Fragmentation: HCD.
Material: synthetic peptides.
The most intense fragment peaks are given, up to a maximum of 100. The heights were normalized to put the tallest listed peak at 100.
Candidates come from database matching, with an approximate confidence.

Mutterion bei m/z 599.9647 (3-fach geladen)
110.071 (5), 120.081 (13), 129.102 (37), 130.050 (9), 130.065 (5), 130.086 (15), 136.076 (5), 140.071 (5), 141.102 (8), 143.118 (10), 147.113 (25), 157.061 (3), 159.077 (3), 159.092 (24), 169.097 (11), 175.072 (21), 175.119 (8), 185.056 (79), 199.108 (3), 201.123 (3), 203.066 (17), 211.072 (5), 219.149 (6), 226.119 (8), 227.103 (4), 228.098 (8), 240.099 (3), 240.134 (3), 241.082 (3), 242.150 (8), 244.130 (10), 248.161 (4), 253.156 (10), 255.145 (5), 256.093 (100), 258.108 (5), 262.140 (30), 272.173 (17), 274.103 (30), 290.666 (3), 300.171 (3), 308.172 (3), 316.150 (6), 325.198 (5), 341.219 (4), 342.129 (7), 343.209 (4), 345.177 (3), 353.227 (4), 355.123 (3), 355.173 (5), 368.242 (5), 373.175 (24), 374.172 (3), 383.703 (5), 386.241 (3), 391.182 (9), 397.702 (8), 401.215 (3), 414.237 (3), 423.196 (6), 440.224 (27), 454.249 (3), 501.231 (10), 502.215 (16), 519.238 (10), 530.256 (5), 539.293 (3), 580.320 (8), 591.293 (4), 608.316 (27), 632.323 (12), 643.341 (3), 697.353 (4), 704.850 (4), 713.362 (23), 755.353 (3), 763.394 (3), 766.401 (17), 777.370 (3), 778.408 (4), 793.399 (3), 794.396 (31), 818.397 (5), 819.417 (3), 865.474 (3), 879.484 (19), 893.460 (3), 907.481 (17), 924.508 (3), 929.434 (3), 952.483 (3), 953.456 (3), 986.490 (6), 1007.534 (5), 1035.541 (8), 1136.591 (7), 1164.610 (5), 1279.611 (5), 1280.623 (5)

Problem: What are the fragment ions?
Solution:
256.09,b3-18
185.06,b2-18
129.10,y1-18
274.10,b3
262.14,y2
440.22,int(PARD)
608.32,int(PARDPA)
147.11,y1
373.18,b4
159.09,Imm-W
713.36,y12^2+
175.07,a2
203.07,b2
502.22,y4-17
130.09,y1-17
632.32,y5
169.10,int(PA)
519.24,y4
501.23,y4-18
244.13,y2-18
391.18,y3
141.10,int(PA-28)
242.15,int(LQ)
986.49,y8
325.20,int(PAR)
818.40,y6
258.11,int(QE)
704.85,y12-17^2+
697.35,b7
345.18,a4
240.10,int(QE-18)
159.08,int(SA)
300.17,int(WL)

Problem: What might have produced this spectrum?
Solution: DSAVPARDPAWLQEDK [near certain]

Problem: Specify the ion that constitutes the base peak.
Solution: The peak at m/z 256.093 belongs to b3-18, i.e. the first 3 residues (DSA), charge 1+ after loss of water.

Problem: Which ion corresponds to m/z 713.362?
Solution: The peak at m/z 713.362 is the ion y12^2+, which here means the last 12 residues (PARDPAWLQEDK), charge 2+.

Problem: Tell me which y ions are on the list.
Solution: y1, y2, y3, y4, y5, y6, y8 and y12.